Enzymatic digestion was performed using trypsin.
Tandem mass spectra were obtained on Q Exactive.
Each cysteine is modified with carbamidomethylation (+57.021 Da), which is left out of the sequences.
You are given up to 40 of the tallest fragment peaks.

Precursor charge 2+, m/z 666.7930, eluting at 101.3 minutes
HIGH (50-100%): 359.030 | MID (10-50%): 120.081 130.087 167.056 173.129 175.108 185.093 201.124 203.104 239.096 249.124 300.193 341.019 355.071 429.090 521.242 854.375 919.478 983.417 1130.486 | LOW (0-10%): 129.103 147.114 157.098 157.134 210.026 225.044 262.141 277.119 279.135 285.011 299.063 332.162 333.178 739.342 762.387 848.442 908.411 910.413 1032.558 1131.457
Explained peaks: 120.081: Imm-F, 175.108: a2, 854.375: y8, 130.087: y1-NH3, 983.417: y9, 1130.486: y10, 203.104: b2, 521.242: y5, 185.093: b2-H2O, 739.342: y7, 129.103: y1-H2O, 333.178: y3, 147.114: y1, 262.141: y2, 332.162: b3-H2O
Peptide candidates:
- TTFEDAFGMADK	0.99
Elemental formula: C58H85N13O21S | Matched intensity: 39% | Backbone bonds with an ion: 8 of 11 | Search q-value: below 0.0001